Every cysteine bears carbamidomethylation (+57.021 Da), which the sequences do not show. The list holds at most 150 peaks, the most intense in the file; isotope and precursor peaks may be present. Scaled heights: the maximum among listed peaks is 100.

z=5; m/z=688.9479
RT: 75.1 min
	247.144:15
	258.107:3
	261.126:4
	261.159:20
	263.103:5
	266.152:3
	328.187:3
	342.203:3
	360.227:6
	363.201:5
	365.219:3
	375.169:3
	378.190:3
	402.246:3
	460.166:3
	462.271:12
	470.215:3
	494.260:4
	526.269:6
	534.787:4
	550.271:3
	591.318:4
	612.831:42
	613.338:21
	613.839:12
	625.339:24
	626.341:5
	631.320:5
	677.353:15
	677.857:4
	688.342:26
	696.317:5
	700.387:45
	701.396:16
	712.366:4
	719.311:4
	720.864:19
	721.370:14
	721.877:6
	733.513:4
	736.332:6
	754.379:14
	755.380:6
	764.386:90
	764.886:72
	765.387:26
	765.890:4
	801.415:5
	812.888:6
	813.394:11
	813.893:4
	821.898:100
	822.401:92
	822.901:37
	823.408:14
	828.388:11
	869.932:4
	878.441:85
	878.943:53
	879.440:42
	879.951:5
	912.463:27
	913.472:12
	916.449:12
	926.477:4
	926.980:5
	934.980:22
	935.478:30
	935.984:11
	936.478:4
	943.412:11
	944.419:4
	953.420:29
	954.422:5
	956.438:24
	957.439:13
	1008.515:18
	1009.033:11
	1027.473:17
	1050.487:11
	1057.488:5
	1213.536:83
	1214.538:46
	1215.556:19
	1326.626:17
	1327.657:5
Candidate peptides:
1. YPPPAVESDAADIVFLIDSSEGVRPDGFAHIR | very likely, 95%
Mods: none; Chemical formula: C155H234N40O49; Calculated monoisotopic mass: 3439.7048 Da; Precursor mass error: -0.5 ppm; Explained intensity: 86%; Organism: Homo sapiens; Precursor neutral mass: 3439.703 Da
Peak labels:
247.144: internal-VF
258.107: internal-DAA
261.126: b2
261.159: internal-FL
328.187: internal-DIV
342.203: internal-LID
360.227: internal-IVF
363.201: internal-PPPA
365.219: internal-PPAV
462.271: internal-PPPAV
494.260: internal-PPAVE
526.269: b5
534.787: y9^2
612.831: y11^2
613.338: y11^2 13C
613.839: y11^2 13C2
625.339: b6
626.341: b6 13C
677.353: y12^2
677.857: y12^2 13C
700.387: y6
701.396: y6 13C
720.864: y13^2
721.370: y13^2 13C
721.877: y13^2 13C2
754.379: b7
755.380: b7 13C
764.386: y14^2
764.886: y14^2 13C
765.387: y14^2 13C2
765.890: y14^2 13C3
812.888: y15-H2O^2
813.394: y15-NH3^2
813.893: y15-NH3^2 13C
821.898: y15^2
822.401: y15^2 13C
822.901: y15^2 13C2
823.408: y15^2 13C3
869.932: y16-NH3^2
878.441: y16^2
878.943: y16^2 13C
879.440: y16^2 13C2
912.463: y8
913.472: y8 13C
926.477: y17-NH3^2
926.980: y17-NH3^2 13C
934.980: y17^2
935.478: y17^2 13C
935.984: y17^2 13C2
936.478: y17^2 13C3
956.438: b9
957.439: b9 13C
1008.515: y18^2
1027.473: b10
1213.536: b12
1214.538: b12 13C
1326.626: b13

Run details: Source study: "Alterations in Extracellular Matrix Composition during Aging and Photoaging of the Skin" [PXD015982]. Sample source (organism): Homo sapiens. Sample details: material: skin, hip. Proteins were cut into peptides with trypsin. Measurements were performed with LTQ Orbitrap Velos as the instrument.